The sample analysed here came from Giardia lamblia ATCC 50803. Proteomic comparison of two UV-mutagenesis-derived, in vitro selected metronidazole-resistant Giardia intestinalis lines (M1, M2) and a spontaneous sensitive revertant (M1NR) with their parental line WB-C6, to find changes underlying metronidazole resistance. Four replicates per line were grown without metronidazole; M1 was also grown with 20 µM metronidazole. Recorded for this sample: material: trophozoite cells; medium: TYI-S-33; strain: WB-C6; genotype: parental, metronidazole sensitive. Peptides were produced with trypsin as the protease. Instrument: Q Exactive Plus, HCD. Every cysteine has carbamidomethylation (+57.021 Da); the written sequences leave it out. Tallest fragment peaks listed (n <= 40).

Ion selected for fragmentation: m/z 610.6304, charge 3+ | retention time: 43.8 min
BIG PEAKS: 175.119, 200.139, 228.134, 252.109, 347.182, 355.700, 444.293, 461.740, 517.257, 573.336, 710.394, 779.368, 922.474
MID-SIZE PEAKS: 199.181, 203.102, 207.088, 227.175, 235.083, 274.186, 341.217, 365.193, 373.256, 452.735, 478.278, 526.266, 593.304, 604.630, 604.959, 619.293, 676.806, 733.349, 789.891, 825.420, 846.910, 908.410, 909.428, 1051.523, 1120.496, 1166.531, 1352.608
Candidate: HNLIDADEPDHEAVVR, 80% / HNLLDADEPDHEAVVR, 20%
Measured neutral mass: 1828.869 Da
Marked peaks under the best match: y(1)+ (175.119); int LI-CO (199.181); int NL-CO (200.139); int LI (227.175); int NL (228.134); b(2)-NH3+ (235.083); b(2)+ (252.109); y(2)+ (274.186); int NLI (341.217); b(3)-H2O+ (347.182); y(6)++ (355.700); b(3)+ (365.193); y(3)+ (373.256); y(4)+ (444.293); y(8)-H2O++ (452.735); y(8)++ (461.740); b(4)+ (478.278); y(9)-H2O++ (517.257); y(9)++ (526.266); y(5)+ (573.336); b(5)+ (593.304); parent-H2O+++ (604.630); parent-NH3+++ (604.959); y(11)++ (619.293); y(12)++ (676.806); y(6)+ (710.394); y(13)++ (733.349); b(7)+ (779.368); y(14)++ (789.891); y(7)+ (825.420); y(15)++ (846.910); b(8)+ (908.410); y(8)+ (922.474); y(9)+ (1051.523); b(10)+ (1120.496); y(12)+ (1352.608)